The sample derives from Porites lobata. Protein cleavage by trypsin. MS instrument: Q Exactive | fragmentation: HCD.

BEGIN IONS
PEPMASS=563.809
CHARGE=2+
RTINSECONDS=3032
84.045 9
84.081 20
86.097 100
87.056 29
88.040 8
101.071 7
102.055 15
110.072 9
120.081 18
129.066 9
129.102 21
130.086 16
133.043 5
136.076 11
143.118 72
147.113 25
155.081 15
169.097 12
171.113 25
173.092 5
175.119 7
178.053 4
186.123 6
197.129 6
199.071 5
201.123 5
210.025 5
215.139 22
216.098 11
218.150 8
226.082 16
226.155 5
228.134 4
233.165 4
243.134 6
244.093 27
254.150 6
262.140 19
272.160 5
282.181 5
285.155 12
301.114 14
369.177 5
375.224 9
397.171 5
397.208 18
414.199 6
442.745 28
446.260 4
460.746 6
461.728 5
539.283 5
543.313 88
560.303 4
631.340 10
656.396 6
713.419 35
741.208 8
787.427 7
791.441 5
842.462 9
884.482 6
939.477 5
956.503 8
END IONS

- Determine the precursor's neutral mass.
  1125.603 Da. Working: subtract the proton mass 1.00728 from the m/z, then multiply by 2.

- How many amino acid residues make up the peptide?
  Length: 11 residues.

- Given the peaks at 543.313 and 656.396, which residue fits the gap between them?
  Subtraction gives 113.083, which matches the residue mass of leucine or isoleucine (L/I) (113.084).

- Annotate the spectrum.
  84.045 E-H2O immonium | 84.081 K-NH3 immonium | 86.097 L/I immonium | 87.056 N immonium | 88.040 D immonium | 102.055 E immonium | 129.102 y_1-H2O | 130.086 y_1-NH3 | 143.118 a_2 | 147.113 y_1 | 169.097 int. PA | 171.113 b_2 | 216.098 int. NE-CO | 226.082 int. NE-H2O | 228.134 int. LN | 244.093 int. NE | 262.140 y_2 | 272.160 y_5++ | 282.181 int. IPA | 285.155 b_3 | 301.114 int. NEG | 375.224 y_3 | 397.171 b_4-NH3 | 397.208 int. EGIP | 414.199 b_4 | 446.260 y_4 | 543.313 y_5 | 656.396 y_6 | 713.419 y_7 | 842.462 y_8 | 939.477 y_9-NH3 | 956.503 y_9

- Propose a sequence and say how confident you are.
  GLNEGIPALDK
P(correct): 99%

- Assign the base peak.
  The identity of the m/z 86.097 peak is L/I immonium: the immonium ion of leucine or isoleucine.